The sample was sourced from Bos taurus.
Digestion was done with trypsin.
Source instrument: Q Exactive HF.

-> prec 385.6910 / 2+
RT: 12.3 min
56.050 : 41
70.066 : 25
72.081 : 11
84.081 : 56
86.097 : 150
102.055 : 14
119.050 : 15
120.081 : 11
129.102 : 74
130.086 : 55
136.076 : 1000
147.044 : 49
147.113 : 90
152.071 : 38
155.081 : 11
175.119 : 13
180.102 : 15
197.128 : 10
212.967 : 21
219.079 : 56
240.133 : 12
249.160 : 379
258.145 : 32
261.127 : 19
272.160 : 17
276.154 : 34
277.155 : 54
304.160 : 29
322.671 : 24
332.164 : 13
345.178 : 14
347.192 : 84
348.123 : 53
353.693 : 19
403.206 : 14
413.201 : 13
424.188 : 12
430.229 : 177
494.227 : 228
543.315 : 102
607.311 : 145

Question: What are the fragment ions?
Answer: 276.154 = y3, 347.192 = y4, 494.227 = y5, 607.311 = y6, 277.155 = b2, 424.188 = b3, 258.145 = y3-H2O, 430.229 = y5-CH4SO, 543.315 = y6-CH4SO, 249.160 = a2, 353.693 = precursor-CH4SO²⁺, 219.079 = M[Oxidation]A internal, 261.127 = LM[Oxidation] internal, 332.164 = LM[Oxidation]A internal, 86.097 = imm L/I, 136.076 = imm Y

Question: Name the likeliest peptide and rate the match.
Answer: YLM[Oxidation]AGIS
Estimated confidence: probable
Could also be: none found

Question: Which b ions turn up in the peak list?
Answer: b2 and b3.